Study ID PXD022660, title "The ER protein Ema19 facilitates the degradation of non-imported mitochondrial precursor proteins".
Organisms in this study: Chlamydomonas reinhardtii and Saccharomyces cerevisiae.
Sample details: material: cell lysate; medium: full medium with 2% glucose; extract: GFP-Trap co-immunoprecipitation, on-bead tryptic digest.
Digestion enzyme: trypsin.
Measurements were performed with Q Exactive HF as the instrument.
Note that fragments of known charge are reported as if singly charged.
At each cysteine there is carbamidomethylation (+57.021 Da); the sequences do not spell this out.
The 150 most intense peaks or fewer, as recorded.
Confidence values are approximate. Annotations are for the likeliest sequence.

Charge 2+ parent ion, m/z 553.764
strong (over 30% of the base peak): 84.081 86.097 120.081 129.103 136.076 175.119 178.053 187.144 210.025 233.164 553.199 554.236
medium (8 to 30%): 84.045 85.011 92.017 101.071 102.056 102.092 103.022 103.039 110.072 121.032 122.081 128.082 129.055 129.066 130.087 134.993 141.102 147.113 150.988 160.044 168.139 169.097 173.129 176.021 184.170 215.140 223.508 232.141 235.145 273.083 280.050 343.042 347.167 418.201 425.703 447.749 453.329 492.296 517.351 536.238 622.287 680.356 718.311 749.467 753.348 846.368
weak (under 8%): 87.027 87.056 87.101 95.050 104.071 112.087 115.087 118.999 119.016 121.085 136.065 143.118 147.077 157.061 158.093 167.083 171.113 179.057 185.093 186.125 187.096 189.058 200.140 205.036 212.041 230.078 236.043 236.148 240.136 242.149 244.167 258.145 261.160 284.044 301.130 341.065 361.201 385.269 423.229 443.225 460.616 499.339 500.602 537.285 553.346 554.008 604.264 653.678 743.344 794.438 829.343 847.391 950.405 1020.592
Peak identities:
84.045  E-H2O immonium
86.097  L/I immonium
87.056  N immonium
87.101  L/I immonium 13C
101.071  Q immonium
102.056  E immonium
112.087  R-NH3 immonium
120.081  F immonium
121.085  F immonium 13C
158.093  y1-NH3
175.119  y1
232.141  y2
233.164  a2
261.160  b2
347.167  y3
604.264  y5
718.311  y6
743.344  b6-NH3
829.343  y7-NH3
846.368  y7
Leading candidate: FIQNQEDGR
Confidence: secure
Modifications: none; Chemical formula: C46H71N15O17; Calculated mass: 1105.5152 Da; Matched intensity: 23%; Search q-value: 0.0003; Protein match: Tyrosine-protein phosphatase 1 (PTP1, P25044); Protein positions: 21-29; Protein's organism: Saccharomyces cerevisiae; Measured neutral mass: 1105.513 Da; Order not shown by the fragments: F1-I2, Q5-E6